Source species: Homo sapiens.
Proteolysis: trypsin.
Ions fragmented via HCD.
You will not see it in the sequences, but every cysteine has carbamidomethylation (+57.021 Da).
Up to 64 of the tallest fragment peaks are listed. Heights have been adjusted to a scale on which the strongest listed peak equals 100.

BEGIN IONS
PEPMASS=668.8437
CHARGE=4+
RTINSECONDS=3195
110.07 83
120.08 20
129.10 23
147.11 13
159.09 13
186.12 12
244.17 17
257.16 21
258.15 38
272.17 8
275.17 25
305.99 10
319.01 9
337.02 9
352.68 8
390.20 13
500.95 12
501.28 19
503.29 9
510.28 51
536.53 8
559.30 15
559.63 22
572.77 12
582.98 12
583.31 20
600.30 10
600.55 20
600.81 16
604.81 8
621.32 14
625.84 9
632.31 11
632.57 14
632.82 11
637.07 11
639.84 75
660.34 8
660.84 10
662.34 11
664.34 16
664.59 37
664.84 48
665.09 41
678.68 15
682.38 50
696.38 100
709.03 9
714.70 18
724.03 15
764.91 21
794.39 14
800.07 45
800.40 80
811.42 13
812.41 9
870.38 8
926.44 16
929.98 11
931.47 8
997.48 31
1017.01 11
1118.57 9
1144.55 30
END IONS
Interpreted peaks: 147.11 (y1 +K), 275.17 (y2 +Q), 390.20 (y3 +D), 503.29 (y4 +L), 811.42 (y7 +NGH), 926.44 (y8 +D), 997.48 (y9 +A), 1144.55 (y10 +F), 572.77 (y10++), 352.68 (b5++), 639.84 (b10++), 696.38 (b11++ +L), 764.91 (b12++ +H), 510.28 (b12+++), 559.30 (b13+++ +F), 582.98 (b14+++ +A), 931.47 (b15++ +D), 621.32 (b15+++), 1017.01 (b17++ +NG), 724.03 (b18+++ +H), 800.07 (b20+++ +LD), 129.10 (y1-H2O), 257.16 (y2-H2O), 258.15 (y2-NH3), 794.39 (y7-NH3), 800.40 (b6-NH3), 664.34 (prec-H2O++++), 664.59 (prec-NH3++++), 110.07 (imm H), 120.08 (imm F), 559.63 (b13+++ isotope), 583.31 (b14+++ isotope), 664.84 (prec-NH3++++ isotope), 665.09 (prec-NH3++++ 2nd isotope)
Proposed sequence: RDRFELIFSNLHFADNGHLDQK
Confidence in the match: very strong, 99%
Modified residues: none | Theoretical neutral mass: 2671.3255 Da | Error: +7.5 ppm | Share of listed intensity explained: 72% | Backbone bonds with an ion: 12 of 21 | Observed mass: 2671.346 Da | Stretches of unproven order: R1-E5, L6-N10, N16-G17